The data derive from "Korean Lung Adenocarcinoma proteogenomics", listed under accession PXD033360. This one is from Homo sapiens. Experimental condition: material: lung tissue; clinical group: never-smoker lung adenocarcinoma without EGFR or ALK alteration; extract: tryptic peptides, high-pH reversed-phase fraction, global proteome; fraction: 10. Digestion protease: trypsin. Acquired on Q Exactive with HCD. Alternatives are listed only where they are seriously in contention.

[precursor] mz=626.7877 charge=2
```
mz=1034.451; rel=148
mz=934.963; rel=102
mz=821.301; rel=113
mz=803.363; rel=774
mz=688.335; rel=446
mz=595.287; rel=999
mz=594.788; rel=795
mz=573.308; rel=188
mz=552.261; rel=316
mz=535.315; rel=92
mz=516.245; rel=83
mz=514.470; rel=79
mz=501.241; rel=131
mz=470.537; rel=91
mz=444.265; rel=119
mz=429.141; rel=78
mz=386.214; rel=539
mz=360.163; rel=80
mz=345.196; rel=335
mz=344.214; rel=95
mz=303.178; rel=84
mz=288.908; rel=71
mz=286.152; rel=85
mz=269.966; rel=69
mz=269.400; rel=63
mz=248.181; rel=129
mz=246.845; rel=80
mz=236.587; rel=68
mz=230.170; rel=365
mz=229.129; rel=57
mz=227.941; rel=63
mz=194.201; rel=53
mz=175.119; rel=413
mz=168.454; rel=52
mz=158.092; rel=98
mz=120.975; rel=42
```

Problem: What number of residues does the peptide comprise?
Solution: Its length is 8 residues.

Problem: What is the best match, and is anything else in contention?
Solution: {"(tmt)-DVEDDM(ox)QR": 0.99}

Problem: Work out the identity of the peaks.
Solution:
158.092,y(1)-17
175.119,y(1)
230.170,intact tag
286.152,y(2)-17
303.178,y(2)
345.196,b(1)
386.214,y(3)-64
444.265,b(2)
501.241,y(4)-64
573.308,b(3)
594.788,precursor-64^2+
595.287,precursor-64^2+ iso1
688.335,b(4)
803.363,b(5)

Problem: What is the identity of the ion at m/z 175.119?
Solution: You are looking at y(1) at m/z 175.119, which corresponds to the last residue (R), charge 1+.

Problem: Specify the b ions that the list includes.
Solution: b1, b2, b3, b4 and b5.

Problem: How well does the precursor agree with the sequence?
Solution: theoretical_mz=626.7875; error=+0.3 ppm.

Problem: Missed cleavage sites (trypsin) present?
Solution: None.